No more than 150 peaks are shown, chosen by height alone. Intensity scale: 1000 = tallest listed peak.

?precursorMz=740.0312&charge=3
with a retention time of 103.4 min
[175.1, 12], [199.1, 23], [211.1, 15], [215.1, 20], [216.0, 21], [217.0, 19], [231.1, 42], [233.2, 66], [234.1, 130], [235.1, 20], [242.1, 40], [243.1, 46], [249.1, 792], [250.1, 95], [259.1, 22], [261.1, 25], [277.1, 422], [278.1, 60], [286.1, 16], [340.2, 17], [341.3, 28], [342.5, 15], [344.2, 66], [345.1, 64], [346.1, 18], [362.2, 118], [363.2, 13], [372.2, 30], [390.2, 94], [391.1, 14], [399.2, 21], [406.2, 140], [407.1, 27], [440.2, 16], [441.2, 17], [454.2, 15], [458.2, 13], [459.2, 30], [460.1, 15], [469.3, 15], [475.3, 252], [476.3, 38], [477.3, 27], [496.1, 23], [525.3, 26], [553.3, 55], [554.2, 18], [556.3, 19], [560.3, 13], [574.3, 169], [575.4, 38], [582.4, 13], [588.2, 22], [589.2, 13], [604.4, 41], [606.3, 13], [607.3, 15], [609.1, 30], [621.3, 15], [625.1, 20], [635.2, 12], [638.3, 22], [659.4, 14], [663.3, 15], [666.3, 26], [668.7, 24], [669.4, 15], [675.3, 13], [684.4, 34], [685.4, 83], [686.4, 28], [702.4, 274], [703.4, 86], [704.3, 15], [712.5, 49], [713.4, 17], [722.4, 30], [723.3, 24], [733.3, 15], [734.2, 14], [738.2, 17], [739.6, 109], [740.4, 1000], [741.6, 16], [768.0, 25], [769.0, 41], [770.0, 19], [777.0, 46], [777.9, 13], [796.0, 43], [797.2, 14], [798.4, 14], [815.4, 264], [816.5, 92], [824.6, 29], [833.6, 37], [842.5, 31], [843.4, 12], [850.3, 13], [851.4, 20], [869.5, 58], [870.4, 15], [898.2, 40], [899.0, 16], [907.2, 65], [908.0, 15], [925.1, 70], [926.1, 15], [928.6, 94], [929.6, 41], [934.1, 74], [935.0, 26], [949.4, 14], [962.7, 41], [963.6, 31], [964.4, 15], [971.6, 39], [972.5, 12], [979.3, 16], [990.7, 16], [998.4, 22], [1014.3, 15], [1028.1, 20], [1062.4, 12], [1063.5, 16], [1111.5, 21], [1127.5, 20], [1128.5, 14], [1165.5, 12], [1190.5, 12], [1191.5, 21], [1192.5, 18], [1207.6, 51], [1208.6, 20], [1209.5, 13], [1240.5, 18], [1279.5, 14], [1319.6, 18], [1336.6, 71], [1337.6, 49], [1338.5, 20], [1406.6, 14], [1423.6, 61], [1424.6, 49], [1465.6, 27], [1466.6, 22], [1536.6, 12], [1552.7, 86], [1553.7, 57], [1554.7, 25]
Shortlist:
- YLEFISEC(+305.07)IIQVLQSK (confidence 90%)
Modifications: glutathionylation on C8; Formula: C98H156N22O32S2; Theoretical neutral mass: 2217.0697 Da; Explained intensity: 50%; Cleavages seen: 13 of 15; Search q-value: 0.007; Organism: Homo sapiens; Observed mass: 2217.072 Da; Order taken from the database: Y1-L2, S15-K16
Ions assigned: 249.1: a(2) | 277.1: b(2) | 702.4: y(6) | 815.4: y(7) | 475.3: y(4) | 574.3: y(5) | 406.2: b(3) | 234.1: y(2) | 362.2: y(3) | 928.6: y(8) | 816.5: y(7)+i | 703.4: y(6)+i | 1552.7: y(11) | 685.4: y(6)-NH3 | 1336.6: y(9) | 344.2: y(3)-H2O | 907.2: y(13)(2+) | 1553.7: y(11)+i | 553.3: b(4) | 1337.6: y(9)+i | 777.0: y(11)(2+) | 929.6: y(8)+i | 971.6: y(14)(2+) | 575.4: y(5)+i | 476.3: y(4)+i | 833.6: y(12)(2+) | 684.4: y(6)-H2O | 686.4: y(6)-NH3+i | 407.1: b(3)+i | 1465.6: y(10) | 666.3: b(5) | 259.1: b(2)-H2O | 1466.6: y(10)+i | 556.3: y(5)-H2O | 554.2: b(4)+i | 363.2: y(3)+i

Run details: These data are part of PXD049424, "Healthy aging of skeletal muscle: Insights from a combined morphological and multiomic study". Sampled organism(s): Homo sapiens. Proteolysis was carried out with trypsin. Acquisition: HCD on Orbitrap Fusion Lumos. Fragments were measured at unit resolution, so match them within 0.5 m/z.